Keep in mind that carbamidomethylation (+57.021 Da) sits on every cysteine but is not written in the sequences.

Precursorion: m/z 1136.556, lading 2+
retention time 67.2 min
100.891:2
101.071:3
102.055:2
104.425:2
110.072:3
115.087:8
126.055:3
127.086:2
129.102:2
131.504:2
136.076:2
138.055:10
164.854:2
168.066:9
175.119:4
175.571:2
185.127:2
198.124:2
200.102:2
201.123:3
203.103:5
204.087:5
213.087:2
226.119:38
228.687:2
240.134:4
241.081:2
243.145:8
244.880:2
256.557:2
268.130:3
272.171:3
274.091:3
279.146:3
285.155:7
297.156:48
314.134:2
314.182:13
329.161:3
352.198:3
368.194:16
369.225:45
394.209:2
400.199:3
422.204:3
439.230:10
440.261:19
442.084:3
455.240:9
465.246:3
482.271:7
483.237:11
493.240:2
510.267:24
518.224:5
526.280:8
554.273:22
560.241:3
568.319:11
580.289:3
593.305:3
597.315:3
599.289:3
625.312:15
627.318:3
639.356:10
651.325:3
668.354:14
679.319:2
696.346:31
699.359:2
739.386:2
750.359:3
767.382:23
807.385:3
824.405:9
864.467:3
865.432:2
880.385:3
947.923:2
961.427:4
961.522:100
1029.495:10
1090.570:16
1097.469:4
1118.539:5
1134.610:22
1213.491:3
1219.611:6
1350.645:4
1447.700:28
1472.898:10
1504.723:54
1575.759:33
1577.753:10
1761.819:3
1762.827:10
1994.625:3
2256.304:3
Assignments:
y9 961.522
y14 1504.723
APQ internal 297.156
y3 369.225
PQ internal 226.119
y15 1575.759
b7 696.346
y13 1447.700
b6 510.267
b8 767.382
PQAWA internal 554.273
y4 440.261
y10 1090.570
AAPQ internal 368.194
a7 668.354
PQAW internal 483.237
y5 568.319
b5 439.230
y6 639.356
y19^2+ 1029.495
b9 824.405
a2 115.087
a6 482.271
y11 1219.611
y1 175.119
AAP internal 240.134
y12 1350.645
Imm-Q 101.071
y2 272.171
b5-17 422.204
y3-17 352.198
PPQAQA internal 593.305
b8-17 750.359
AWA internal 329.161
y8 864.467
b9-17 807.385
PPQA internal 394.209
PQ-28 internal 198.124
Imm-E 102.055
b6-17 493.240
b7-17 679.319
QA internal 200.102
a8 739.386
Match: AAAPQAWAGPMEEPPQAQAPPR isolated at M+1
How sure: 90%
Theoretical neutral mass: 2270.0902 Da
Backbone bonds with an ion: 17 of 21
Source protein: Drebrin (DBN1, Q16643)
Residues: 391-412
Precursor neutral mass: 2271.097 Da (M+1 peak)
Residues whose order the peaks leave open: P4-Q5, P15-Q16

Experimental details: The analysed material came from Homo sapiens. Sample details: strain: SH-SY5Y; material: cells; genotype: tetracycline-inducible TrkA expression, induced; treatment: NGF, unstimulated control (SILAC mix); method: Q Exactive, triple SILAC labelling; extract: whole proteome, fractionated; silac time points: 0, 24, 48 h; fraction: F3. Proteolysis was carried out with trypsin. Fragmentation = HCD.